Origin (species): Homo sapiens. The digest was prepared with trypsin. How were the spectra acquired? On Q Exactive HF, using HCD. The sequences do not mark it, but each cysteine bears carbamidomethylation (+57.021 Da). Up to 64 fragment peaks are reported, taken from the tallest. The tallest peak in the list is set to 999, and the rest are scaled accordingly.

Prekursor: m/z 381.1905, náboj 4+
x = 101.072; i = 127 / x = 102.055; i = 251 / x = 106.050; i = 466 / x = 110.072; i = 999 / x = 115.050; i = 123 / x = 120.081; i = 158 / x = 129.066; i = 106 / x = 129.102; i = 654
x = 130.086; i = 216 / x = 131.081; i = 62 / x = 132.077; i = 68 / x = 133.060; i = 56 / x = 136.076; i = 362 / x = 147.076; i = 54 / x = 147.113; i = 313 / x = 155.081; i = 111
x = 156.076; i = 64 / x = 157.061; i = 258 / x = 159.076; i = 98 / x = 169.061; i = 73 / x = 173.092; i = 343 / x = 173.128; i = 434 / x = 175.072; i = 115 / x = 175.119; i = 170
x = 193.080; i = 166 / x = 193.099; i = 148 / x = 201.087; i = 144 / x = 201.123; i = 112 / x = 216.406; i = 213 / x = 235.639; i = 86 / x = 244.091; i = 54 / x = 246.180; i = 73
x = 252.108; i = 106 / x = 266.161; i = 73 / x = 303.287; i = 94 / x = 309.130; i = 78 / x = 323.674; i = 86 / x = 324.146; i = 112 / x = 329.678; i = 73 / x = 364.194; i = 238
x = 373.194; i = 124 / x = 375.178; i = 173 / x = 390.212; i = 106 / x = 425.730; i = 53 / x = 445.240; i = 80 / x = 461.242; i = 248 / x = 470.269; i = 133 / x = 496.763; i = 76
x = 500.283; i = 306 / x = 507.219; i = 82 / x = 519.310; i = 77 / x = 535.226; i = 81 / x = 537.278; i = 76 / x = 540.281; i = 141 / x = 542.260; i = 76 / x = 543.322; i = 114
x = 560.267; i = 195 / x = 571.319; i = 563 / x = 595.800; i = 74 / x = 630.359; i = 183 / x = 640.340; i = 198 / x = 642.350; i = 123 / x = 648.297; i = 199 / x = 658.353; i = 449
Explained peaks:
101.072: imm Q
102.055: imm E
110.072: imm H
129.102: y1-H2O
130.086: y1-NH3
147.113: y1
173.092: a2
201.087: b2
244.091: internal EGG
246.180: y2
390.212: y7^2
425.730: y8^2
461.242: y9^2
496.763: y10^2
540.281: y11^2
595.800: y12-NH3^2
642.350: y6
Shortlist:
  AEGGQSAAAHSAHTVK (confidence 0.99)
Mass error: -0.2 ppm
Cleavages seen: 9 of 15
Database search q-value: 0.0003
Organism: Homo sapiens
Observed mass: 1520.733 Da
Residues whose order the peaks leave open: A1-E2, G3-Q5, S11-T14